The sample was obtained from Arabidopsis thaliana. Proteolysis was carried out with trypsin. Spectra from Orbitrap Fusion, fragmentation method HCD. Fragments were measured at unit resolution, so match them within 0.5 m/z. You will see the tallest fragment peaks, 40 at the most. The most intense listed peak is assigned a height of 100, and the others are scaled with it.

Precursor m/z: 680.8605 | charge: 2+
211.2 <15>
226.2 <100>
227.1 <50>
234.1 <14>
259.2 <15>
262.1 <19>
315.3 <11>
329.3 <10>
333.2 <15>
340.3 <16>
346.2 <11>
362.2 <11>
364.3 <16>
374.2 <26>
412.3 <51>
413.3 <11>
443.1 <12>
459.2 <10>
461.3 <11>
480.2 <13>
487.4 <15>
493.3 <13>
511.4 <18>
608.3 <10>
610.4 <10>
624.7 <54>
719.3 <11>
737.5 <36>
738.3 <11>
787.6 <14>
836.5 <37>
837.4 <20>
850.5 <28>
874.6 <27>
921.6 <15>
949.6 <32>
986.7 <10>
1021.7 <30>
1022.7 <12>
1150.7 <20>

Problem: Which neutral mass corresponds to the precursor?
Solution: By the relation M = (m/z − 1.00728) × 2, M is 1359.706 Da.

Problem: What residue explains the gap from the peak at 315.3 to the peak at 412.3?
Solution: The difference is 97.0, which corresponds to proline (P), residue mass 97.1.

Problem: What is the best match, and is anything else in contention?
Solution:
1) LPEFSFEVPKPA | high, 99%

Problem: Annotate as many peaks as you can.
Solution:
ion	m/z
y3	315.3
y4	412.3
y5	511.4
y7	787.6
y8	874.6
y9	1021.7
y10	1150.7
y11 2+	624.7
b2	211.2
b3	340.3
b4	487.4
b7	850.5
b8	949.6
y4 M+1	413.3
y9 M+1	1022.7